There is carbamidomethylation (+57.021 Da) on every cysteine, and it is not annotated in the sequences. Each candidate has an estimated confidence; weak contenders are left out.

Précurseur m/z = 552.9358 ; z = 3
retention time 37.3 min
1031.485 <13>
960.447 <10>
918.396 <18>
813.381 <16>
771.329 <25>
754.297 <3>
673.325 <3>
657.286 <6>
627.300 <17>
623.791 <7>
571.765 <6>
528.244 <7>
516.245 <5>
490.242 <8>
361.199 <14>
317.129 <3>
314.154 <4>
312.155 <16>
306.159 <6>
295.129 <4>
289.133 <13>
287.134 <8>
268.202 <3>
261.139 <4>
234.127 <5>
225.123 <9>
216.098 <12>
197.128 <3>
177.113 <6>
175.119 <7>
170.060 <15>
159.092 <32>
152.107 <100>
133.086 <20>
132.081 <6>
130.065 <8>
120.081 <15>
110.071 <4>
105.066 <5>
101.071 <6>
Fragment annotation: y1+ 175.119; y2+ 361.199; y3+ 490.242; y4+ 627.300; y4++ 314.154; y5+ 813.381; y6+ 960.447; y7+ 1031.485; y7++ 516.245; y9++ 623.791; y10++ 673.325; b2+ 312.155; y8-NH3++ 571.765; b2-NH3+ 295.129; int(SQA) 287.134; immonium Q 101.071; immonium H 110.071; immonium F 120.081; immonium W 159.092
Peptide candidates:
  DK[Crotonyl]VSQAFWHEWR (99%)
Precursor error: +0.7 ppm
Matched intensity: 41%
Bonds covered: 9 of 11
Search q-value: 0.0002
Measured neutral mass: 1655.786 Da

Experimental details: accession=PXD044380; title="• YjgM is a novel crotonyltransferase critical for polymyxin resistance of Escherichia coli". Taxon: Escherichia coli. The sample: material: whole-cell protein; genotype: wild type; extract: crotonyl-lysine peptide enrichment. Proteins were subjected to digestion with trypsin. Instrument used: Q Exactive. Fragmentation used: HCD.